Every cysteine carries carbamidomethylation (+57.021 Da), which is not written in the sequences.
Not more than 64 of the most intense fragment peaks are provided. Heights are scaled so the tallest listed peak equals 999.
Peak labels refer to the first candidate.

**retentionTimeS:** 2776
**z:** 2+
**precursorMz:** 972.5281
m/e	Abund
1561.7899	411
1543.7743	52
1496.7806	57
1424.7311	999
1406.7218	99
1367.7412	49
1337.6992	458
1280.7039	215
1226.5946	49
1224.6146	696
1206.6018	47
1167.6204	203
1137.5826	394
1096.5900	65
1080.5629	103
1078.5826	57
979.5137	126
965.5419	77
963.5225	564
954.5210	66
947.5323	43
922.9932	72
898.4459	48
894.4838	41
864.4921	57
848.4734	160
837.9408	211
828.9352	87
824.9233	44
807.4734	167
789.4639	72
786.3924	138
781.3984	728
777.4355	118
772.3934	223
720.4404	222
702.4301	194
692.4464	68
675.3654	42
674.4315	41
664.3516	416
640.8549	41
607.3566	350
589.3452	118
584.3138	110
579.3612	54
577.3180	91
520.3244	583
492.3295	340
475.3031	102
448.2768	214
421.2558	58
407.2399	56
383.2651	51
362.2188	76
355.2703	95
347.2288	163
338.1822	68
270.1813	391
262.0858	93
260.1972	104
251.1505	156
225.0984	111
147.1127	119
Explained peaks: y1 = 147.1127, y2 = 260.1972, y3 = 347.2288, y4 = 448.2768, y5 = 577.3180, y6 = 664.3516, y7 = 777.4355, y8 = 848.4734, y9 = 979.5137, y10 = 1080.5629, y11 = 1137.5826, y12 = 1224.6146, y13 = 1337.6992, y14 = 1424.7311, y15 = 1561.7899, y15++ = 781.3984, y16++ = 837.9408, y17++ = 894.4838, y18++ = 922.9932, b3 = 270.1813, b4 = 383.2651, b5 = 520.3244, b6 = 607.3566, b7 = 720.4404, b8 = 807.4734, b9 = 864.4921, b10 = 965.5419, b11 = 1096.5900, b12 = 1167.6204, b12++ = 584.3138, b13 = 1280.7039, b13++ = 640.8549, b14 = 1367.7412, b15 = 1496.7806, y12-H2O = 1206.6018, y14-H2O = 1406.7218, y15-H2O = 1543.7743, y15-H2O++ = 772.3934, y16-H2O++ = 828.9352, b6-H2O = 589.3452, b7-H2O = 702.4301, b8-H2O = 789.4639, b10-H2O = 947.5323, b14-H2O++ = 675.3654, a4 = 355.2703, a5 = 492.3295, a6 = 579.3612, a7 = 692.4464, p-H2O++ = 963.5225, internal HS = 225.0984, internal LH = 251.1505, internal LHS = 338.1822, internal GILH = 421.2558
Best hit: VGILHSLSGTMAISETSLK
Assignment confidence: 0.99
Also possible: -
Modifications: none | Elemental formula: C84H146N22O28S | Monoisotopic mass: 1943.0398 Da | Mass error: +1.0 ppm | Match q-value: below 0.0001 | Precursor neutral mass: 1943.042 Da

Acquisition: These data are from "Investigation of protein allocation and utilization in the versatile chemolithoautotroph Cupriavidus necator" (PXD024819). Species: Cupriavidus necator H16. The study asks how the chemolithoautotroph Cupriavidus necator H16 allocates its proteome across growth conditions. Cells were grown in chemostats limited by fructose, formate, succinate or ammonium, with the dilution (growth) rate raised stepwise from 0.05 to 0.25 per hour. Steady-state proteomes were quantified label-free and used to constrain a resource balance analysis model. Recorded for this sample: strain: H16 (DSM 428); genome: GCA_000009285.2; material: whole cells; setting: chemostat steady state; medium: minimal medium, ammonium limitation (fructose carbon source); dilution rate: 0.25 per hour. Cleaved with trypsin. Instrument: Q Exactive HF, HCD.